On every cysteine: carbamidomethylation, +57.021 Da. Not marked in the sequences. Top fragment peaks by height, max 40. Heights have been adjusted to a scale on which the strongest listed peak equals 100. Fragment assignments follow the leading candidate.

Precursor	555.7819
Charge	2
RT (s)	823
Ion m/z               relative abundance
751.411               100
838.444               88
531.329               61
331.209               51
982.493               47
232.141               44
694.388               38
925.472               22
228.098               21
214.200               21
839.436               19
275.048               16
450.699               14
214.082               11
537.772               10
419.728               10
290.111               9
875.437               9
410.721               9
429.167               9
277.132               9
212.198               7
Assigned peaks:
y2+ +GR: 232.141
y3+ +V: 331.209
y4+ +K[Lactyl]: 531.329
y5+ +Y: 694.388
y6+ +G: 751.411
y7+ +S: 838.444
y7++: 419.728
y8+ +S: 925.472
y9+ +G: 982.493
y7-H2O++: 410.721
Ranking: {"GAGSSGYK[Lactyl]VGR": 0.90}
Modifications: lactylation on K8
Elemental formula: C46H75N15O17
Theoretical neutral mass: 1109.5465 Da
Intensity explained: 75%
Cleavages seen: 8 of 10
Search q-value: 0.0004
Organism: Homo sapiens
Residues the ladder does not order: G1-A2, G10-R11

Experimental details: This sample is of Homo sapiens origin. HepG2 cell lysates were digested in solution with trypsin. Peptides were enriched with pan anti-Kla or pan anti-Kac antibody beads in NETN buffer, eluted with 0.1% TFA, and analysed label-free on a Q Exactive HF. Recorded for this sample: strain: HepG2; material: cells; health: hepatoblastoma; genotype: SIRT1 knockout; extract: lysine lactylation peptide enrichment (pan anti-Kla). Enzyme: trypsin. Mass spectrometer: Q Exactive HF. Fragmentation method: HCD.